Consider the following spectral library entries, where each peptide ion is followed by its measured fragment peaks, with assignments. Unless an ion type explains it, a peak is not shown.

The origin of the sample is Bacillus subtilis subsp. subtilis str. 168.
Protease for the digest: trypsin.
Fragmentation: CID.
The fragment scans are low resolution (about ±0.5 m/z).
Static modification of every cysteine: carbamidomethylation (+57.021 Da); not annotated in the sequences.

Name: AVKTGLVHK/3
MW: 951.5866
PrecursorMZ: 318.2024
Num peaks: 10
129.10 30 y1-H2O
143.02 28 a2 or y2^2
171.11 11 b2
229.20 8 b5^2
284.27 12 y2
299.08 12 b3
391.93 100 y7^2
404.00 10 b8^2
441.48 40 y8^2
570.44 7 b6
Match confidence: confident